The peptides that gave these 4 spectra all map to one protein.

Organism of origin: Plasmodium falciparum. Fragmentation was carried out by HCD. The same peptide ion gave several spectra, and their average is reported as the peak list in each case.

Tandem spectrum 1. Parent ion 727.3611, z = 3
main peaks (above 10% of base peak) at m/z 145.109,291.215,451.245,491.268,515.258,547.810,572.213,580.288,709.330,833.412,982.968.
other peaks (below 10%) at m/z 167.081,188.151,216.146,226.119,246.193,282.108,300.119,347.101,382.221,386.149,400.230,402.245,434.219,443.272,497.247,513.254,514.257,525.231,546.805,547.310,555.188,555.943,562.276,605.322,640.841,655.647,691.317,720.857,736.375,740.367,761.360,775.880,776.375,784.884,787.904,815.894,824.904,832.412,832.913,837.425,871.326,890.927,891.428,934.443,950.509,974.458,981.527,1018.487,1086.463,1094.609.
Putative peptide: [+144.1021]-APSDPQC[+57.0215]ADIK[+144.1021]EEC[+57.0215]K[+144.1021] (0.99)
Peak identities:
291.215  y1+
451.245  y2+
580.288  y3+
709.330  y4+
981.527  y5+
491.268  y5++
1094.609  y6+
547.810  y6++
605.322  y7++
640.841  y8++
720.857  y9++
784.884  y10++
833.412  y11++
890.927  y12++
934.443  y13++
982.968  y14++
655.647  y14+++
216.146  b1+
400.230  b3+
515.258  b4+
740.367  b6+
1086.463  b9+
736.375  b11++
434.219  y2-NH3+
562.276  y3-H2O+
691.317  y4-H2O+
775.880  y10-H2O++
776.375  y10-NH3++
824.904  y11-NH3++
974.458  y14-NH3++
382.221  b3-H2O+
497.247  b4-H2O+
188.151  a1+
226.119  int PQ
282.108  int PSD-H2O
300.119  int PSD
347.101  int C[+57.0215]AD
386.149  int PQC[+57.0215]
402.245  int K[+144.1021]E
525.231  int PSDPQ
572.213  int PQC[+57.0215]AD
145.109  whole tag
891.428  y12++ isotope

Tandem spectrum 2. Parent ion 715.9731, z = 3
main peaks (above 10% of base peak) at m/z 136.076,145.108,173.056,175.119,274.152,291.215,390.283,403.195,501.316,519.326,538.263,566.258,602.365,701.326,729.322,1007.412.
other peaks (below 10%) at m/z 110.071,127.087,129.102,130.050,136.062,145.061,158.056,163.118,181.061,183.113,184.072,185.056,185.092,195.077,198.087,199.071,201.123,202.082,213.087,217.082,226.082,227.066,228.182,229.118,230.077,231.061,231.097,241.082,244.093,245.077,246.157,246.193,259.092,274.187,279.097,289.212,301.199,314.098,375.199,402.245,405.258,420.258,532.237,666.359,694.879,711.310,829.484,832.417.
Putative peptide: [+144.1021]-EEYYYDENDDM[+15.9949]EVK[+144.1021] (0.99)
Peak identities:
291.215  y1+
390.283  y2+
519.326  y3+
666.359  y4+
274.152  b1+
403.195  b2+
566.258  b3+
729.322  b4+
1007.412  b6+
274.187  y1-NH3+
501.316  y3-H2O+
602.365  y4-CH4SO+
832.417  y6-CH4SO+
711.310  b4-H2O+
246.157  a1+
375.199  a2+
538.263  a3+
701.326  a4+
201.123  int EV-CO
202.082  int ND-CO
217.082  int DE-CO
226.082  int EN-H2O
227.066  int DE-H2O
229.118  int EV
230.077  int ND
231.061  int DD
244.093  int EN
245.077  int DE
279.097  int YD
136.076  imm(Y)
145.108  whole tag

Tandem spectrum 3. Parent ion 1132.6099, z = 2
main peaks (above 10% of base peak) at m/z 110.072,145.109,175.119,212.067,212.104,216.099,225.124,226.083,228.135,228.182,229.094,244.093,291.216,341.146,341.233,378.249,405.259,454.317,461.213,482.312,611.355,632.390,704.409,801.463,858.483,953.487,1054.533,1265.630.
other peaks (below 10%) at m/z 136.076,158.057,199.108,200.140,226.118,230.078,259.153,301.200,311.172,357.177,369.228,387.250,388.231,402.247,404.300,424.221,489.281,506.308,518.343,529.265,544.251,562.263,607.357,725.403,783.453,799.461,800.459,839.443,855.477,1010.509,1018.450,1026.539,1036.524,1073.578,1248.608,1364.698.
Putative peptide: [+144.1021]-E[-18.0106]LIENNNTPNVVPPTQSK[+144.1021] (0.99)
Peak identities:
291.216  y1+
378.249  y2+
506.308  y3+
607.357  y4+
704.409  y5+
801.463  y6+
369.228  b2+
482.312  b3+
611.355  b4+
725.403  b5+
839.443  b6+
953.487  b7+
1054.533  b8+
1265.630  b10+
1364.698  b11+
489.281  y3-NH3+
783.453  y6-H2O+
1036.524  b8-H2O+
1248.608  b10-NH3+
341.233  a2+
454.317  a3+
1026.539  a8+
199.108  int TP
212.104  int PN
216.099  int NT
226.083  int EN-H2O
229.094  int NN
244.093  int EN
311.172  int PNV
357.177  int IEN
424.221  int PPTQ
145.109  whole tag

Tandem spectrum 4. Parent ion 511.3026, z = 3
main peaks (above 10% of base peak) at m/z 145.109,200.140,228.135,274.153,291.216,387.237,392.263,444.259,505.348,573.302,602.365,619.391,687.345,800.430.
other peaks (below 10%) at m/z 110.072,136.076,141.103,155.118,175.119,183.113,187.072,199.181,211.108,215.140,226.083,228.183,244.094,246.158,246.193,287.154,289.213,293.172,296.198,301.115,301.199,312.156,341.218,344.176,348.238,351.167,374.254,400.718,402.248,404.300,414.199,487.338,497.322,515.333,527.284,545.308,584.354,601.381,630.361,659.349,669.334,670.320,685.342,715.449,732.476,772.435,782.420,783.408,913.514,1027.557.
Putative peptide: [+144.1021]-EIGENLLNITK[+144.1021] (0.99)
Peak identities:
291.216  y1+
392.263  y2+
505.348  y3+
619.391  y4+
732.476  y5+
274.153  b1+
387.237  b2+
444.259  b3+
573.302  b4+
687.345  b5+
800.430  b6+
913.514  b7+
1027.557  b8+
374.254  y2-H2O+
487.338  y3-H2O+
601.381  y4-H2O+
602.365  y4-NH3+
715.449  y5-NH3+
669.334  b5-H2O+
670.320  b5-NH3+
782.420  b6-H2O+
783.408  b6-NH3+
246.158  a1+
545.308  a4+
659.349  a5+
772.435  a6+
187.072  int GE
200.140  int NL-CO
215.140  int IT
226.083  int EN-H2O
228.135  int NL
244.094  int EN
301.115  int GEN
341.218  int NLL
414.199  int IGEN
145.109  whole tag

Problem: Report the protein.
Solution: Merozoite surface protein 9 (MSP9, Q8I5D2).

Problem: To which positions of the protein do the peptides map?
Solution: APSDPQCADIKEECK (63-77), EIGENLLNITK (334-344), ELIENNNTPNVVPPTQSK (507-524), EEYYYDENDDMEVK (549-562).

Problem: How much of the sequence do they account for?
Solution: That is 58 of 743 residues, so 8%.